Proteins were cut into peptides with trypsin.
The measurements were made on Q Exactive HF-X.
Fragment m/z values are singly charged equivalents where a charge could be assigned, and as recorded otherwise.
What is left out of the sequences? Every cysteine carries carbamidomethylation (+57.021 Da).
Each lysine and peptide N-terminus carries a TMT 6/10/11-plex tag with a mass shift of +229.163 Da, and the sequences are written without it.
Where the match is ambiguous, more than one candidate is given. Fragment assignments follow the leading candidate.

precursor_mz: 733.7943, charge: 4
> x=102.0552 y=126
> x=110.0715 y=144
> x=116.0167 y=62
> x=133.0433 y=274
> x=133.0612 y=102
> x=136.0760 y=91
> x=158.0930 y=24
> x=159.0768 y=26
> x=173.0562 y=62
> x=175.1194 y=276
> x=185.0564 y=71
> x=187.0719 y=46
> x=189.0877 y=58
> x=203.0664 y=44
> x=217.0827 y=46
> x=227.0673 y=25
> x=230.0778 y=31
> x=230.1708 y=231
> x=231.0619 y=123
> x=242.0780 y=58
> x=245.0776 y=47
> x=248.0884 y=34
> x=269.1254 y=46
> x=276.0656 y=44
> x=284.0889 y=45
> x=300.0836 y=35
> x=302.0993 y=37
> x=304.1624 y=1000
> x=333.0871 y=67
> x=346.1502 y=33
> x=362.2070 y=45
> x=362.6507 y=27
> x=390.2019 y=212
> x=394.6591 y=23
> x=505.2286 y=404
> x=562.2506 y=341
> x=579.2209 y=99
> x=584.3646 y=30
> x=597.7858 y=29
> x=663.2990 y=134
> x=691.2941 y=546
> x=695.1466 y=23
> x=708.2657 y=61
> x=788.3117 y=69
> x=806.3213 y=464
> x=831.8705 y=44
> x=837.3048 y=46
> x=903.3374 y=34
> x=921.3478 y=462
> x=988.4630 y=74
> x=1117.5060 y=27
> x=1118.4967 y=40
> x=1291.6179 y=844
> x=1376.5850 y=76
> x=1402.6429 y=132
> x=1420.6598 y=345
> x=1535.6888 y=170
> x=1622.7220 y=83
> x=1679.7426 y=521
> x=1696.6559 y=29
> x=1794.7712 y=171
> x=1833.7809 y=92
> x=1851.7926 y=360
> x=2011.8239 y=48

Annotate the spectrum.
304.1624 → y2
1291.6179 → y8
691.2941 → b4
1679.7426 → y12
806.3213 → b5
921.3478 → b6
505.2286 → b2
1851.7926 → y14
1420.6598 → y9
562.2506 → b3
175.1194 → y1
133.0433 → C(cam) immonium
230.1708 → cleaved tag
390.2019 → b1
1794.7712 → y13
1535.6888 → y10
663.2990 → a4
1402.6429 → y9-H2O
102.0552 → E immonium
231.0619 → internal DD
579.2209 → y4
1833.7809 → y14-H2O
1622.7220 → y11
988.4630 → internal PKEECD
185.0564 → internal SD-H2O
788.3117 → b5-H2O
333.0871 → internal DCG
173.0562 → internal DG
708.2657 → y5
2011.8239 → y15
245.0776 → internal ED
217.0827 → internal ED-CO
837.3048 → y6
187.0719 → internal GE
362.2070 → a1
284.0889 → internal DGE-H2O
276.0656 → internal DC
203.0664 → internal SD
302.0993 → internal DGE
903.3374 → b6-H2O
230.0778 → internal GDG
584.3646 → internal EPK
597.7858 → y7 2+
159.0768 → internal GE-CO
227.0673 → internal ED-H2O
158.0930 → y1-NH3

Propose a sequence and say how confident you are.
#1 CDGEDDCGDGSDEPKEECDER (confident, 99%)